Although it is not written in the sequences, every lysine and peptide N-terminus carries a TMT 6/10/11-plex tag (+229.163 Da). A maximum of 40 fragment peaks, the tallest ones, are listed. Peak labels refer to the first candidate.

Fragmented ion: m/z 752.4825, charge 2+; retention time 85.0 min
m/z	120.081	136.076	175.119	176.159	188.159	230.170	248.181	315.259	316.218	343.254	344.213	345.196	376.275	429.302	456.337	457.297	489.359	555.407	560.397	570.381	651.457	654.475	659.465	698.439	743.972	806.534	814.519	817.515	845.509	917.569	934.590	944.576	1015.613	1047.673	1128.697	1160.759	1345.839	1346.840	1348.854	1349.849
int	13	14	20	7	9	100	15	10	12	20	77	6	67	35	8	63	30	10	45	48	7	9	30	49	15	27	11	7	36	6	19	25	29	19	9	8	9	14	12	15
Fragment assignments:
y1 +K: 376.275
y2 +I: 489.359
y3 +A: 560.397
y4 +V: 659.465
y5 +F: 806.534
y6 +Q: 934.590
y7 +L: 1047.673
y8 +I: 1160.759
b1 +N: 344.213
b2 +I: 457.297
b3 +L: 570.381
b4 +Q: 698.439
b5 +F: 845.509
b6 +V: 944.576
b7 +A: 1015.613
b8 +I: 1128.697
y6-NH3: 917.569
a1: 316.218
a2: 429.302
a5: 817.515
p-NH3²⁺: 743.972
imm(F): 120.081
cleaved tag: 230.170
Putative peptide: NILQFVAIK, probability 99%
Modified residues: only the fixed ones; Chemical formula: C66[13C]8H124N14[15N]2O16; Error: -5.7 ppm; Cleavages seen: 8 of 8; Precursor neutral mass: 1502.950 Da; Order not shown by the fragments: none

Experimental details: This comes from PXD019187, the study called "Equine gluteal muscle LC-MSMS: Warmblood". The sample was prepared from Equus caballus. Recorded for this sample: strain: Warmblood; material: gluteus medius muscle; mixed groups: myofibrillar myopathy and control horses in one TMT10 set; extract: RIPA buffer protein extract, tryptic peptides. The peptides come from proteins digested with trypsin. Acquisition was done on Q Exactive HF.